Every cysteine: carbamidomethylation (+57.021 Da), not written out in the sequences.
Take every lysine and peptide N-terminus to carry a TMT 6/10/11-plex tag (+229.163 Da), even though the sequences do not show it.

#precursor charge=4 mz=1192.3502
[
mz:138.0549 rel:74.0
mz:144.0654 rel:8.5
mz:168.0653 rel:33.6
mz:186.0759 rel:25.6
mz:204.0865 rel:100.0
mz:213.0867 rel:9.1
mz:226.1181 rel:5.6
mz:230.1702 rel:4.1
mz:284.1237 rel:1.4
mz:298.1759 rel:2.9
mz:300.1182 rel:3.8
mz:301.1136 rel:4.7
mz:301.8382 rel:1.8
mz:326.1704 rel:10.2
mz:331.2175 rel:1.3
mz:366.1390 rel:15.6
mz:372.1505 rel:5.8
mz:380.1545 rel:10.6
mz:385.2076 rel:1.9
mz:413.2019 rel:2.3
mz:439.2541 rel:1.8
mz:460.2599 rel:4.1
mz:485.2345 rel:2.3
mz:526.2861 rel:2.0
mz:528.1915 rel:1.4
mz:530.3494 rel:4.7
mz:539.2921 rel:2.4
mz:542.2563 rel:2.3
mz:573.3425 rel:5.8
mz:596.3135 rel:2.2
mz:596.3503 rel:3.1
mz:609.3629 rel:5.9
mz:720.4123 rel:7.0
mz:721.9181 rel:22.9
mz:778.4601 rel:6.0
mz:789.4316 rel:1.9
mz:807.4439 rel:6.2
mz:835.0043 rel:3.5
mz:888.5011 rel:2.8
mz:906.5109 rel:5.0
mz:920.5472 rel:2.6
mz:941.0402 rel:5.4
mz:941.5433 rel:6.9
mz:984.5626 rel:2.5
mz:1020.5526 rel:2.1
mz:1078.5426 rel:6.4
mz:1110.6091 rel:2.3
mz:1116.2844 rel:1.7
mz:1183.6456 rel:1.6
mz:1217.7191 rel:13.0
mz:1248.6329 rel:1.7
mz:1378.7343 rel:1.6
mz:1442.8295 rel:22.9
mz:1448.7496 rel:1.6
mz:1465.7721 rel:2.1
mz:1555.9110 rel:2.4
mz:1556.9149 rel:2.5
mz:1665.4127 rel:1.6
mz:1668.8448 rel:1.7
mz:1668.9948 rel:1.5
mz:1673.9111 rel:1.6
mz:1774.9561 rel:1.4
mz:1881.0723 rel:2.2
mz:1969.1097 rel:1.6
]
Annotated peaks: no ion series assigned
Sequence: no peptide assigned

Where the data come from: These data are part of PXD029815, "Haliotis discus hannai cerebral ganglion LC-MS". Origin (species): Haliotis discus hannai. Recorded for this sample: run type: fraction series; material: cerebral ganglion; time of day: 00:00 (group D) and 12:00 (group L) mixed in TMT set. Digestion enzyme: trypsin. MS2 spectra: HCD, acquired on LTQ FT.